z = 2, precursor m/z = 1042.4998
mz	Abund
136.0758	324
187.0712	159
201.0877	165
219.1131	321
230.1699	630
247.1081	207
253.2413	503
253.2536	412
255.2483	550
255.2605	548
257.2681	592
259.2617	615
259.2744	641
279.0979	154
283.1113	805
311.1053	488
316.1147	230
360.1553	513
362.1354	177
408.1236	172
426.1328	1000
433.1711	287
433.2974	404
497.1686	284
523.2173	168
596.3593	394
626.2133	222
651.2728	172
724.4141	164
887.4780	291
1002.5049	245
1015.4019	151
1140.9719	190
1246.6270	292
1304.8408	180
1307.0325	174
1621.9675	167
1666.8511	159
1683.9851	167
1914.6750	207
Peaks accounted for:
| m/z | ion |
|---|---|
| 136.0758 | immonium Y |
| 230.1699 | cleaved tag |
| 247.1081 | b2-CH4SO |
| 283.1113 | a2 |
| 311.1053 | b2 |
| 316.1147 | DAE internal |
| 360.1553 | PFD internal |
| 362.1354 | b3-CH4SO |
| 408.1236 | b3-H2O |
| 426.1328 | b3 |
| 433.1711 | b4-CH4SO |
| 433.2974 | y2 |
| 497.1686 | b4 |
| 523.2173 | PFDY internal |
| 596.3593 | y3 |
| 626.2133 | b5 |
| 651.2728 | PFDYQ internal |
| 724.4141 | y4 |
| 887.4780 | y5 |
| 1002.5049 | y6 |
| 1246.6270 | y8 |
Putative peptide: M[Oxidation]YDAEVIPFDYQYGK[TMT6plex]
Confidence in the match: high
Chemical formula: C94[13C]4H139N18[15N]O29S | Monoisotopic mass: 2082.9811 Da | Error: +1.9 ppm | Explained intensity: 55% | Protein: Vitellogenin (MGAL_10B083961, A0A8B6F3S5) | Protein positions: 1049-1063 | Taxon: Mytilus galloprovincialis | Measured neutral mass: 2082.985 Da | Residues the ladder does not order: M1-Y2, V6-I7, P8-F9, G14-K15

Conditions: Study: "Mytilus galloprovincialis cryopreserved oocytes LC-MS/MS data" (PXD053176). This one is from Mytilus galloprovincialis. Sample conditions: material: oocytes; multiplexed conditions: seawater control, DMSO 1.5 M, ethylene glycol 1.5 M, each cryoprotectant with flash freezing or monitored slow freezing; fraction: 4. Protease for the digest: trypsin. For these measurements the instrument was LTQ Orbitrap Elite.